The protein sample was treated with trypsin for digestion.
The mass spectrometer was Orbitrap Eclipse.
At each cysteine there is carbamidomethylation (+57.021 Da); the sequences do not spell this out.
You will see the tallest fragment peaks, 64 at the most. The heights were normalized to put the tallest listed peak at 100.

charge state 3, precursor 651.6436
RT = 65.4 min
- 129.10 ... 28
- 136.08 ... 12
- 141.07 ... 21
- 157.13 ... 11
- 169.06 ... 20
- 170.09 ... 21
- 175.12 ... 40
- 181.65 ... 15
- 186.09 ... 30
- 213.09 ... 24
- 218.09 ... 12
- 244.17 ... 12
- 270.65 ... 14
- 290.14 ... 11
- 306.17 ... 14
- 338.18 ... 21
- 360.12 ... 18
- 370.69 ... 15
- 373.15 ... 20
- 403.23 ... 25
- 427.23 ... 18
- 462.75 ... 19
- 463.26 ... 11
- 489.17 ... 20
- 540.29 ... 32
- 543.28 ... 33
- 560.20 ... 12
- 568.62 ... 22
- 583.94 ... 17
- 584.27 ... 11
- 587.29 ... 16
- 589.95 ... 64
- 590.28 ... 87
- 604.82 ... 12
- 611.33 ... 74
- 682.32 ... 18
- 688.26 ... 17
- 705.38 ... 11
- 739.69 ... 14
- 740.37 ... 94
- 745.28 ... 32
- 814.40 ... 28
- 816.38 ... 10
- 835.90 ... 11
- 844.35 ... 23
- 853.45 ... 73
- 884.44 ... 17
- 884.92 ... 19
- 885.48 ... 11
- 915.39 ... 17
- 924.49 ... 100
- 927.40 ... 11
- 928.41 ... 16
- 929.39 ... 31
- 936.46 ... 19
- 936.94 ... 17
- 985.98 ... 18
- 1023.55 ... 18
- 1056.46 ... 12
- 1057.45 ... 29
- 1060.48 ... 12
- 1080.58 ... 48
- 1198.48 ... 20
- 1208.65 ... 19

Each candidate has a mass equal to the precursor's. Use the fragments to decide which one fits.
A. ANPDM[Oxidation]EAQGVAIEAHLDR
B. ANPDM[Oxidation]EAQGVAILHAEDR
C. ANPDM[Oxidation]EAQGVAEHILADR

A (ANPDM[Oxidation]EAQGVAIEAHLDR). The b and y ion matches total 20 for A, 15 for B and 13 for C.

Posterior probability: 0.99
Fragment matches: 175.12: y1+, 290.14: y2+, 403.23: y3+, 540.29: y4+, 270.65: y4++, 611.33: y5+, 306.17: y5++, 740.37: y6+, 370.69: y6++, 853.45: y7+, 427.23: y7++, 924.49: y8+, 462.75: y8++, 1023.55: y9+, 1080.58: y10+, 1208.65: y11+, 604.82: y11++, 835.90: y15++, 589.95: y16+++, 186.09: b2+, 745.28: b7+, 169.06: b2-NH3+, 213.09: int. PD, 360.12: int. PDM[Oxidation], 489.17: int. PDM[Oxidation]E, 560.20: int. PDM[Oxidation]EA, 688.26: int. PDM[Oxidation]EAQ, 590.28: y16+++ isotope